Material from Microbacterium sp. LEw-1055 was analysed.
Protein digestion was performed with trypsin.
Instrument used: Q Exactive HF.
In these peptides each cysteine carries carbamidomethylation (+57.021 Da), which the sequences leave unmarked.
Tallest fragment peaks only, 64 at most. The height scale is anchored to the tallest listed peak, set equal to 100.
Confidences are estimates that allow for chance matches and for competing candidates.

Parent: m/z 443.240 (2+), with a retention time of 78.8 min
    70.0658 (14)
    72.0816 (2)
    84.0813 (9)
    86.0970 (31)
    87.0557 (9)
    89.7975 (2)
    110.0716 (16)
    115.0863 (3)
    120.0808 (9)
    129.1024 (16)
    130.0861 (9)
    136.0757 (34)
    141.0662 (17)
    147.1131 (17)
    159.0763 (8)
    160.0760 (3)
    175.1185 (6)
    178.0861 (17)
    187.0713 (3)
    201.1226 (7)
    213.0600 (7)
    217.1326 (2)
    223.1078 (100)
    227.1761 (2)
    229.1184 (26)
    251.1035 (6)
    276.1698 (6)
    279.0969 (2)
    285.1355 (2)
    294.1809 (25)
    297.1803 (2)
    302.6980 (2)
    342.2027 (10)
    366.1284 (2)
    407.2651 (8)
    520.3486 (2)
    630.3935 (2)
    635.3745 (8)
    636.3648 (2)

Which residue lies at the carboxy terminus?
Lysine (K).

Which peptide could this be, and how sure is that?
SYDLLFK (confident)

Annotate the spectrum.
84.0813,imm K-NH3
86.0970,imm L/I
120.0808,imm F
129.1024,y1-H2O
130.0861,y1-NH3
136.0757,imm Y
147.1131,y1
201.1226,internal DL-CO
223.1078,a2
227.1761,internal LL
229.1184,internal DL
251.1035,b2
276.1698,y2-H2O
279.0969,internal YD
294.1809,y2
342.2027,internal DLL
366.1284,b3
407.2651,y3
520.3486,y4
635.3745,y5

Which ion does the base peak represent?
Identity of m/z 223.1078: a2 - the first 2 residues (SY), charge 1+, minus CO.